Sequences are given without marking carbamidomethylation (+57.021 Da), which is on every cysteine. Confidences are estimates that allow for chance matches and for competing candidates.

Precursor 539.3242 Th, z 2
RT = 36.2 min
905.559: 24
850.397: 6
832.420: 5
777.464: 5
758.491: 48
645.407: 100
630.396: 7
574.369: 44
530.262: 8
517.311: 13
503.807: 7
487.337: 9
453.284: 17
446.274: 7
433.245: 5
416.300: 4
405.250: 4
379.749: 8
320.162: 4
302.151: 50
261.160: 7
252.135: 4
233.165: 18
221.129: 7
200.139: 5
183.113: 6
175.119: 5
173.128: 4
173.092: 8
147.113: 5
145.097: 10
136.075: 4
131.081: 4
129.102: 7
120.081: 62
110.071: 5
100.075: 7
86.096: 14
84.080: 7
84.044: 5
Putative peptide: ATFLASAIRK (99%)
Error: -0.4 ppm
Matched intensity: 81%
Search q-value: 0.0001
Protein match: Thylakoid lumenal 29 kDa protein (KIW84_022219, A0A9D4YA34)
Position in protein: 197-206
Neutral mass: 1076.634 Da
Residues the ladder does not order: I8-R9
Matched peaks: 645.407 is y6, 120.081 is Imm-F, 302.151 is b3-H2O, 758.491 is y7, 574.369 is y5, 905.559 is y8, 233.165 is int. FL-CO, 453.284 is y8^2, 86.096 is Imm-L/I, 145.097 is a2, 487.337 is y4, 379.749 is y7^2, 173.092 is b2, 84.080 is Imm-K-NH3, 261.160 is int. FL, 129.102 is y1-H2O, 503.807 is y9^2, 147.113 is y1, 433.245 is b4, 416.300 is y3, 320.162 is b3, 405.250 is a4

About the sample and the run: Sample species: Lathyrus oleraceus. Pea chloroplasts were lysed, and membranes were separated on discontinuous then continuous sucrose gradients. Fractions were TCA-precipitated, gel-loaded and digested in-gel with trypsin. Peptides were run by nano-LC-MS/MS on a CSH C18 column with an Orbitrap Eclipse and searched with Mascot. Sample conditions: material: chloroplast membrane fraction; extract: sucrose gradient membrane fraction, in-gel tryptic digest. Proteolysis: trypsin. MS/MS acquired on Orbitrap Eclipse.